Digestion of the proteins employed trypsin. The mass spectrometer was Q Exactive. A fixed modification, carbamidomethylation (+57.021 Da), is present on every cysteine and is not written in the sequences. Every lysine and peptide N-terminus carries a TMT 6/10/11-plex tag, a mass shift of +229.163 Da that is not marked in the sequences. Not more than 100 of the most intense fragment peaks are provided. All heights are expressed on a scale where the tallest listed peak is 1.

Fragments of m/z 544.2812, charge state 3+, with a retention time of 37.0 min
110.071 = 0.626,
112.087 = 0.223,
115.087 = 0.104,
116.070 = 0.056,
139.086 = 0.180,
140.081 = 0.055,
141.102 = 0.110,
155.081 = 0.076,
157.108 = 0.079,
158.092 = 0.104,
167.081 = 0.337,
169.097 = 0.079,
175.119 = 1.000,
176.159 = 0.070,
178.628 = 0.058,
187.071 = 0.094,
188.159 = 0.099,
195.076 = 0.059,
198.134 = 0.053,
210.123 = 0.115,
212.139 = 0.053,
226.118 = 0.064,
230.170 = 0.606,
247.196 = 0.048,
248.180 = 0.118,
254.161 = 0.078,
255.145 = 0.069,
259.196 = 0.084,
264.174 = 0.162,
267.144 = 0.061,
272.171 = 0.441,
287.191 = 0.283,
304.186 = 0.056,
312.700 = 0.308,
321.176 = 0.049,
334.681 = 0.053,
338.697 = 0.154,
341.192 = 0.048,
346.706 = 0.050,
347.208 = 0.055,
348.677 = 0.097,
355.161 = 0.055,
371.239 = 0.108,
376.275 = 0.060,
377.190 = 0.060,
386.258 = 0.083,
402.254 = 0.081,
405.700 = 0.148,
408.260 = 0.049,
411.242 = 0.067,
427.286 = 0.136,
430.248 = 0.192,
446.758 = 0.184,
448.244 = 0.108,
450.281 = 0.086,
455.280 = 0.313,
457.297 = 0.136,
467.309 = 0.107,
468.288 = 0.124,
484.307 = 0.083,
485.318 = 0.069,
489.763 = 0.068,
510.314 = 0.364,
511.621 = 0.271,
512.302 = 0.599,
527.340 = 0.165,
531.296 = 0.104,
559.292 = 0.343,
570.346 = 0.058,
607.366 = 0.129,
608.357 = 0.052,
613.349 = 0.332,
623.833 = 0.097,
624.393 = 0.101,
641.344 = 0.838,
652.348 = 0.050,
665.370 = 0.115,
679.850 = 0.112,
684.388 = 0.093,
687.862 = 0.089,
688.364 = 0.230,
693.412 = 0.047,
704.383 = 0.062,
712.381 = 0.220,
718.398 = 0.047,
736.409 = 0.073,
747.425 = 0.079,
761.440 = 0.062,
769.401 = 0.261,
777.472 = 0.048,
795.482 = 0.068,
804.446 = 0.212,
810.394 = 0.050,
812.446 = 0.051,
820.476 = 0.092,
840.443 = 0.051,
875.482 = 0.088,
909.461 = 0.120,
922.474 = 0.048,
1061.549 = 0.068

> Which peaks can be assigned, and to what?
175.119 (y1+ +R); 527.340 (y4+ +PVR); 264.174 (y4++); 624.393 (y5+ +P); 312.700 (y5++); 287.191 (b1+ +G); 455.280 (b3+ +PA); 512.302 (b4+ +G); 641.344 (b5+ +E); 712.381 (b6+ +A); 769.401 (b7+ +G); 840.443 (b8+ +A); 157.108 (y1-H2O+); 158.092 (y1-NH3+); 510.314 (y4-NH3+); 607.366 (y5-NH3+); 304.186 (y5-NH3++); 693.412 (y6-H3PO4+); 347.208 (y6-H3PO4++); 411.242 (y8-H3PO4++); 446.758 (y9-H3PO4++); 623.833 (y13-H3PO4++); 909.461 (b9-H3PO4+); 259.196 (a1+); 427.286 (a3+); 484.307 (a4+); 613.349 (a5+); 684.388 (a6+); 812.446 (a8+); 511.621 (prec-H3PO4+++); 141.102 (int. PA-CO); 169.097 (int. PA); 187.071 (int. GE); 226.118 (int. PAG); 355.161 (int. PAGE); 450.281 (int. PPVR); 112.087 (imm. R-NH3); 230.170 (cleaved tag)

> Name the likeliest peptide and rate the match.
GPAGEAGAS[Phospho]PPVRR
Confidence: very high, 99%

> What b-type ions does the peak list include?
b1, b3, b4, b5, b6, b7 and b8.